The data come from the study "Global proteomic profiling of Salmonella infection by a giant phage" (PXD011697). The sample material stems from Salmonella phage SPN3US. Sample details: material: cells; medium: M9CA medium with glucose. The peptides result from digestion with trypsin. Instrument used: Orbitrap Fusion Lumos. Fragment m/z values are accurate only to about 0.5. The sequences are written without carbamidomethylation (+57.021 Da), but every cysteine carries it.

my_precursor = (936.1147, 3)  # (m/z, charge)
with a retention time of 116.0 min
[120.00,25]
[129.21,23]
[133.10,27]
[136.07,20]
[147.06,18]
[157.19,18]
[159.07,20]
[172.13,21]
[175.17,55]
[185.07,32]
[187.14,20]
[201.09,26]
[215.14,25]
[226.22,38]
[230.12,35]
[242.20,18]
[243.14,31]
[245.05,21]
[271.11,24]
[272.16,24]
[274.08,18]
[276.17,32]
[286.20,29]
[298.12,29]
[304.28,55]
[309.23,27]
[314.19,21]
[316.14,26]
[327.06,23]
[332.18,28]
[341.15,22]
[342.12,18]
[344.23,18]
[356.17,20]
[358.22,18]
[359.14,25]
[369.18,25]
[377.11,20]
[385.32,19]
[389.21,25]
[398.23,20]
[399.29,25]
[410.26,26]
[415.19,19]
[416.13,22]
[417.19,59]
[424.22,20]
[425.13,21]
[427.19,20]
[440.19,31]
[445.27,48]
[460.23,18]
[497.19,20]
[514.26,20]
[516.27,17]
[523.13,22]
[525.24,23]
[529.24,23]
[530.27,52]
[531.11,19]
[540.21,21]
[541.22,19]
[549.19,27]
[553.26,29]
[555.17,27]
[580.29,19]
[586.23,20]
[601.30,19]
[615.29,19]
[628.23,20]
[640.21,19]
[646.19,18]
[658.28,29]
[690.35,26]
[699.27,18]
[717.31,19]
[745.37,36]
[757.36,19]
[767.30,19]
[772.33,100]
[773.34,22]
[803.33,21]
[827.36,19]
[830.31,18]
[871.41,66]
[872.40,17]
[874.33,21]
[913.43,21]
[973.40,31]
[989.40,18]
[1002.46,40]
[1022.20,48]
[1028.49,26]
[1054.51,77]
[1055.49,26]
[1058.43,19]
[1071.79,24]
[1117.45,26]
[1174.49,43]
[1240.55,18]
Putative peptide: LSDEIGSGVDVAICDTGDMVNQLIER, 99%
Chemical formula: C115H192N32O45S2
Theoretical neutral mass: 2805.3161 Da
Precursor mass error: +2.2 ppm
Explained intensity: 29%
Bonds covered: 15 of 25
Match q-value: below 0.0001
Precursor neutral mass: 2805.322 Da
Order not shown by the fragments: L1-S2, I5-G6, S7-D10, V11-T16
Identified fragments: y(1) at 175.17; b(2) at 201.09; b(3)-H2O at 298.12; y(2) at 304.28; b(3) at 316.14; y(3) at 417.19; b(4) at 445.27; y(4) at 530.27; y(4) isotope at 531.11; b(5)-H2O at 540.21; b(6) at 615.29; y(5) at 658.28; y(6) at 772.33; y(6) isotope at 773.34; y(7) at 871.41; y(7) isotope at 872.40; b(10) at 973.40; y(8) at 1002.46; y(9) at 1117.45; y(10) at 1174.49